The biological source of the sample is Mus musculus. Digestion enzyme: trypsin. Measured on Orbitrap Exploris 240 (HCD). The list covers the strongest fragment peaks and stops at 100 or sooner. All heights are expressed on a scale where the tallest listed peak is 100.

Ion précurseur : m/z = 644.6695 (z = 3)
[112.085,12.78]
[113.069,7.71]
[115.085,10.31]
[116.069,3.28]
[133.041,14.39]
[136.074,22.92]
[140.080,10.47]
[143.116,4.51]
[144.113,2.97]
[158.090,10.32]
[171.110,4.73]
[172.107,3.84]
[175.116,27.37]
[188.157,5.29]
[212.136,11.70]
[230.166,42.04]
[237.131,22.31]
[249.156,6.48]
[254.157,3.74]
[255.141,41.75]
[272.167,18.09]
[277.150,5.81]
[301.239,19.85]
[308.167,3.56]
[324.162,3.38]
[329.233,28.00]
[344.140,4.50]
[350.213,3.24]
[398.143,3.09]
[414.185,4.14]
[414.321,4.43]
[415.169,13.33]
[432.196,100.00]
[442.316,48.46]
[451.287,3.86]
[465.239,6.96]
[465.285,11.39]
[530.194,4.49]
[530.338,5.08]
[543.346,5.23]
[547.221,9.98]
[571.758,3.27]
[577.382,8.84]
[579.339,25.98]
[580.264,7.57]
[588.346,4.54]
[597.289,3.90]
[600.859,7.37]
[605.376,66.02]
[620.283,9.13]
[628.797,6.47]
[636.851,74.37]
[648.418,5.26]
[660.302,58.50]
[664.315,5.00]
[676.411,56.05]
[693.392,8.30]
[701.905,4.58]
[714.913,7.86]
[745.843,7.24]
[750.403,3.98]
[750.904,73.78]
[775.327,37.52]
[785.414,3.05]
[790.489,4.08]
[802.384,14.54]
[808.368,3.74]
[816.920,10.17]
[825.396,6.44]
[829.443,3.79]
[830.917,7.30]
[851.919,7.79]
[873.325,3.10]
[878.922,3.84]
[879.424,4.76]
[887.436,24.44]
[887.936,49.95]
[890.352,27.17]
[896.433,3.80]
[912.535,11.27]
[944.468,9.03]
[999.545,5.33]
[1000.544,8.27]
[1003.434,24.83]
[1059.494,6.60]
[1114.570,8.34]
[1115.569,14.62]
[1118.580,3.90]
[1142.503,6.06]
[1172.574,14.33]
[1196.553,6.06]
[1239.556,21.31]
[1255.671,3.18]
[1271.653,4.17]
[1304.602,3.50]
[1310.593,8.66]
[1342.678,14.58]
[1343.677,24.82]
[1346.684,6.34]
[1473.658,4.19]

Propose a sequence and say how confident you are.
[TMT6plex]-VLYAPRLDDLDC[Carbamidomethyl]PR (very high)

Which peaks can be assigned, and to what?
432.196 is y3 | 636.851 is b9 2+ | 750.904 is b11 2+ | 605.376 is b3 | 660.302 is y5 | 676.411 is b4 | 442.316 is b2 | 230.166 is whole tag | 255.141 is y2-NH3 | 775.327 is y6 | 329.233 is b1 | 175.116 is y1 | 890.352 is y7 | 579.339 is b8 2+ | 1003.434 is y8 | 136.074 is imm Y | 1239.556 is y10-NH3 | 301.239 is a1 | 272.167 is y2 | 802.384 is y13 2+ | 133.041 is imm C(cam) | 415.169 is y3-NH3 | 112.085 is imm R-NH3 | 465.285 is b6 2+ | 912.535 is b6-NH3 | 158.090 is y1-NH3 | 547.221 is y4 | 620.283 is y10-NH3 2+ | 577.382 is a3 | 1310.593 is y11-NH3 | 693.392 is b10 2+ | 830.917 is b12 2+ | 745.843 is y12 2+ | 249.156 is int(LY-CO) | 628.797 is y10 2+ | 1142.503 is y9-NH3 | 277.150 is int(LY) | 648.418 is a4 | 664.315 is y11 2+ | 344.140 is int(LDD) | 530.194 is y4-NH3 | 414.321 is a2 | 1473.658 is y12-NH3 | 414.185 is y3-H2O | 597.289 is int(PRLDD) | 254.157 is y2-H2O | 571.758 is y9-NH3 2+ | 1255.671 is b9-NH3 | 873.325 is y7-NH3

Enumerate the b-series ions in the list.
b1, b2, b3, b4, b6, b8, b9, b10, b11 and b12.

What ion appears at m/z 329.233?
The identity of the m/z 329.233 peak is b1: the first residue (V), charge 1+.